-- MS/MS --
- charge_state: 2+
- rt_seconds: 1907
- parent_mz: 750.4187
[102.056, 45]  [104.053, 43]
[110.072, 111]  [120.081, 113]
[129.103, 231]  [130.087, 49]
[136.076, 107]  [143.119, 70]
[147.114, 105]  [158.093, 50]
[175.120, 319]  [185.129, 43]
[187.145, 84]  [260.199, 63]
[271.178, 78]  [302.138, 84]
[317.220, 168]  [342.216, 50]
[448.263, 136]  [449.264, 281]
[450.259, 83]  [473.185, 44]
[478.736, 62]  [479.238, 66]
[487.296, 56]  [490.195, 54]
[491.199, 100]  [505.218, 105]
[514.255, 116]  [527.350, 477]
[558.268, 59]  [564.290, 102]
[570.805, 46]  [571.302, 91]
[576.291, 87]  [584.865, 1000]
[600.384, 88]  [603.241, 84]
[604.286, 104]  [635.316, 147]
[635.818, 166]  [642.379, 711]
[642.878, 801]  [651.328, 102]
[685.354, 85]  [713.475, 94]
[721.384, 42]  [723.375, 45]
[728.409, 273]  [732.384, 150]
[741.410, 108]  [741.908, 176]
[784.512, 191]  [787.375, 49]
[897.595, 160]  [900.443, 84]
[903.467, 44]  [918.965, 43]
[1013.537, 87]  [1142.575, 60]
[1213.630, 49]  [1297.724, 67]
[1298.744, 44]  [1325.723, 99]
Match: TDDDRLALIQALR
Chance of being right: 0.99
Molecular formula: C63H110N20O22
Precursor mass error: +8.3 ppm
Explained intensity: 56%
Cleavages seen: 10 of 12
Precursor neutral mass: 1498.823 Da
Stretches of unproven order: T1-D2, A11-L12
Fragment annotation: {"y1-NH3+": 158.093, "y1+": 175.120, "int LA": 185.129, "y2-NH3+": 271.178, "y3-NH3+": 342.216, "y4+": 487.296, "y9++": 527.350, "b10++": 571.302, "y10++": 584.865, "y5+": 600.384, "b5+": 603.241, "y11++": 642.379, "y11++ iso1": 642.878, "y6+": 713.475, "prec-H2O++": 741.410, "prec-NH3++": 741.908, "y7+": 784.512, "b7+": 787.375, "y8+": 897.595, "b8+": 900.443, "b9+": 1013.537, "a12+": 1297.724, "b12+": 1325.723}

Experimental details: Conditions of this sample: material: cells; genotype: wild type; treatment: electron donor: methanol; dose: 20 mM; medium: sulfate basal medium with cobalt and vitamin B12; time: mid-exponential phase. The digesting enzyme was trypsin. Mass spectrometer: Orbitrap Exploris 480. Fragmentation method: HCD.